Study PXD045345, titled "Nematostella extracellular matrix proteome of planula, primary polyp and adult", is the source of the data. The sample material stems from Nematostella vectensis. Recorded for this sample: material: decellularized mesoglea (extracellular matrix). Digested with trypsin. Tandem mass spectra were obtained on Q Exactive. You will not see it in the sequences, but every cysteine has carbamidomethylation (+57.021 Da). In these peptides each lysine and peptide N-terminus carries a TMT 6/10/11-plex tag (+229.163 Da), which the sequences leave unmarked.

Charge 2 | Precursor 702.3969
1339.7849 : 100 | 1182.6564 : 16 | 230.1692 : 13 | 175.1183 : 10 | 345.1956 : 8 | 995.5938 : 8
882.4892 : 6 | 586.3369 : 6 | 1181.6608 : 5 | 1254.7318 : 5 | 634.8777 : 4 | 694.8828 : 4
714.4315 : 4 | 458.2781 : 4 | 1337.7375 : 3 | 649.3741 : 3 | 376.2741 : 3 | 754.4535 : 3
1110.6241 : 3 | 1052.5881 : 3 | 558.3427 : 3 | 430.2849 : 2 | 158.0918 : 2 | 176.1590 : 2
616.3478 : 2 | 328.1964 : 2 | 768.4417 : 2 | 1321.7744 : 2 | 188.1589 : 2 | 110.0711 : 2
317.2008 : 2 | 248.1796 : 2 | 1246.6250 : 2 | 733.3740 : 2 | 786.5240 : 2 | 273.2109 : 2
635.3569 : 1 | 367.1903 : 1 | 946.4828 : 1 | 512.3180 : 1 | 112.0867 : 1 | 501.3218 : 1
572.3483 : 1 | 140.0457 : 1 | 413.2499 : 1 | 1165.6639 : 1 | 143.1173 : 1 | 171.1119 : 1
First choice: DLQM[Oxidation]VNIGLR
Estimated confidence: 99%
Alternative assignments: none
Modified residues: oxidation on M4; Calculated monoisotopic mass: 1402.7805 Da; Mass error: -0.9 ppm; Protein: Prohibitin (NEMVEDRAFT_v1g242223, A7S1L7); Location: 97-106; Protein's organism: Nematostella vectensis; Observed mass: 1402.779 Da
Marked peaks: 112.0867 (R-NH3 immonium) | 158.0918 (y1-NH3) | 175.1183 (y1) | 230.1692 (cleaved tag) | 317.2008 (a1) | 328.1964 (y3-NH3) | 345.1956 (b1) | 430.2849 (a2) | 458.2781 (b2) | 558.3427 (a3) | 572.3483 (y5) | 586.3369 (b3) | 733.3740 (b4) | 754.4535 (y7-CH4SO) | 768.4417 (b5-CH4SO) | 882.4892 (b6-CH4SO) | 946.4828 (b6) | 995.5938 (y9-CH4SO) | 1052.5881 (b8-CH4SO)